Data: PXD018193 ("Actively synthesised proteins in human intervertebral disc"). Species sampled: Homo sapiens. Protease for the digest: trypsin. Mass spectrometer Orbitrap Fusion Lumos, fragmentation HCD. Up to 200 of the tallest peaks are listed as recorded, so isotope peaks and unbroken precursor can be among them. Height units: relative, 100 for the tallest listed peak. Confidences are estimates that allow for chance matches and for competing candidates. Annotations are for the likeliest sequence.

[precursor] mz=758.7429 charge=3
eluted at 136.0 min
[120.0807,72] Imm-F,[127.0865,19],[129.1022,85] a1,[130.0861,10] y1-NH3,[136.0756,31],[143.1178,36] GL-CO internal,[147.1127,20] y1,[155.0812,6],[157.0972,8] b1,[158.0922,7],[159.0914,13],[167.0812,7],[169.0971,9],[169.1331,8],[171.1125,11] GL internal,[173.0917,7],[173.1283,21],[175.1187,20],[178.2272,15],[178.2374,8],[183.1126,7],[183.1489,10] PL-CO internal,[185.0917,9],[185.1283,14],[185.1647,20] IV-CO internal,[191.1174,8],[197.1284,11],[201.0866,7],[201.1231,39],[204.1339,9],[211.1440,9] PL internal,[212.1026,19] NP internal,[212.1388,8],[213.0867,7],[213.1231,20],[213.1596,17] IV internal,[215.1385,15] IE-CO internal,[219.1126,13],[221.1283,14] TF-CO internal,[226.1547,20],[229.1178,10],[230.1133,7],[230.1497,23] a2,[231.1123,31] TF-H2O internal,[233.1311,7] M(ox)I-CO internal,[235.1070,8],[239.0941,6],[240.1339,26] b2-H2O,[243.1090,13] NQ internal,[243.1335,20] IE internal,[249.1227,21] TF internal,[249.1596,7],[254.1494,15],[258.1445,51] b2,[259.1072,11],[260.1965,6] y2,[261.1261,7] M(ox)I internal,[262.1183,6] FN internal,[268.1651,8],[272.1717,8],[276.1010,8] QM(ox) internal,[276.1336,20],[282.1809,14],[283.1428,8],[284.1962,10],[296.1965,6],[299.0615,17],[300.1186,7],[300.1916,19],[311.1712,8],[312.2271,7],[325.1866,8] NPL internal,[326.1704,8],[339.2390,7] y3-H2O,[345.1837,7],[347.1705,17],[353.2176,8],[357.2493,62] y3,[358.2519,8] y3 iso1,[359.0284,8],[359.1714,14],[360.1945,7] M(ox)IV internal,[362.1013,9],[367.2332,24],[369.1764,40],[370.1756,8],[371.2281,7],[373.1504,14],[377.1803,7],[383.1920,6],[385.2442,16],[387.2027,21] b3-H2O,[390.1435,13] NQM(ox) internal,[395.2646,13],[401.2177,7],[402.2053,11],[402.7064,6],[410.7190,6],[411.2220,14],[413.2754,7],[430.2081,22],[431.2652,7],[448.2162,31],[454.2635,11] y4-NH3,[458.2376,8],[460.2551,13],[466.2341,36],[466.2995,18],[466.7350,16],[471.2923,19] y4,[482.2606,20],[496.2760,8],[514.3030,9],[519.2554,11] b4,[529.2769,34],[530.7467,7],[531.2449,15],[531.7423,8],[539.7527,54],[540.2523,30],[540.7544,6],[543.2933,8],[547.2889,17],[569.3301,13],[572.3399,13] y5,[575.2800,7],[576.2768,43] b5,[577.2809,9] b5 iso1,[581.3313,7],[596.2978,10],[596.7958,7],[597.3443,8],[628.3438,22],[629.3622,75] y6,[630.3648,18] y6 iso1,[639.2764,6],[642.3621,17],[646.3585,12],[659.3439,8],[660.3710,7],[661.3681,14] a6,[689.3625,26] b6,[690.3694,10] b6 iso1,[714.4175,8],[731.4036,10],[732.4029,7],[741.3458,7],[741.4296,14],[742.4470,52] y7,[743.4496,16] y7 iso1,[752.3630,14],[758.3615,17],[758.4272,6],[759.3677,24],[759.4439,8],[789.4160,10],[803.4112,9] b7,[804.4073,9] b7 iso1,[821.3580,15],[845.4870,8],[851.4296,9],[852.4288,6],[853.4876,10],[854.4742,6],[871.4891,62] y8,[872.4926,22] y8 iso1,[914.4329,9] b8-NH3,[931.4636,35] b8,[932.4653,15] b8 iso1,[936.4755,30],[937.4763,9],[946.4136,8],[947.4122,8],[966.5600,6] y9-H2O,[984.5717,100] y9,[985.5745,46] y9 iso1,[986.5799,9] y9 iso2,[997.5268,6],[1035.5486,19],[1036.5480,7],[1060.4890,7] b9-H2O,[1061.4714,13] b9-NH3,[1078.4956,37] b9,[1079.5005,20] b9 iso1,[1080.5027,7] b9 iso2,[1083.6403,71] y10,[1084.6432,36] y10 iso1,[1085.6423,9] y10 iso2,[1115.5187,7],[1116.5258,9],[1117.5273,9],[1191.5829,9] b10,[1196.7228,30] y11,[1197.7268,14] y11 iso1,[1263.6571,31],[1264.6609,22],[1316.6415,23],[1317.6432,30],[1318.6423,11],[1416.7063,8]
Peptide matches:
1. (cam)-VTFNGLNQM(ox)IVIELGTNPLK	uncertain, 40%